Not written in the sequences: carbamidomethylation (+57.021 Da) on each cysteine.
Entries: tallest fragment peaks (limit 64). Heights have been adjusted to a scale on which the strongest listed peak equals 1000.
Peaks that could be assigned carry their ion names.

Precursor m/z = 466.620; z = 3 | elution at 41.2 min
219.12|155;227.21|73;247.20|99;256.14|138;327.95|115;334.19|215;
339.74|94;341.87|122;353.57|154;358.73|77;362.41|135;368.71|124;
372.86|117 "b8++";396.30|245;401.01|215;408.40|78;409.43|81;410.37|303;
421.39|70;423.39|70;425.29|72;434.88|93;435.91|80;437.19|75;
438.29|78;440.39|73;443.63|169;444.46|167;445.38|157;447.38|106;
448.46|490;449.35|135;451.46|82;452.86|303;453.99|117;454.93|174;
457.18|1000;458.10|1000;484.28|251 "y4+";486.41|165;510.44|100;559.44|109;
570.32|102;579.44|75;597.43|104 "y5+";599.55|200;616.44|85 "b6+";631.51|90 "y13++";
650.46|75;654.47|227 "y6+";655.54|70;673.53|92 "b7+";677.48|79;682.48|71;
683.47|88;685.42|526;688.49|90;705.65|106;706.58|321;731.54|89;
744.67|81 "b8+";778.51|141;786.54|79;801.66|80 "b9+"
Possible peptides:
  K(+8)PVVLAGAGINQSK(+8)	0.35
Neutral mass: 1396.838 Da

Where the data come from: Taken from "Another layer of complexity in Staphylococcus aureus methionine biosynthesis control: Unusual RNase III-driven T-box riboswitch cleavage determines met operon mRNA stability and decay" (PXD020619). The sample originates from Staphylococcus aureus subsp. aureus str. Newman. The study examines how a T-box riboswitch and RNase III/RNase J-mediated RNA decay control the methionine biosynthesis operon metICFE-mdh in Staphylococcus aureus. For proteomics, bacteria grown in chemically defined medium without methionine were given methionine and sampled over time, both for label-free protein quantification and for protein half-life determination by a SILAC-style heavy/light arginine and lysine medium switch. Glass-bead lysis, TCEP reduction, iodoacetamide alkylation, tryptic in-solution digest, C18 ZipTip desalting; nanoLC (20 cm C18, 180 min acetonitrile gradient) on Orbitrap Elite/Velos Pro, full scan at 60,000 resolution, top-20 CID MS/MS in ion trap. The enzyme used for digestion was trypsin. Fragmentation method: CID. MS2 resolution: low (0.5 m/z tolerance).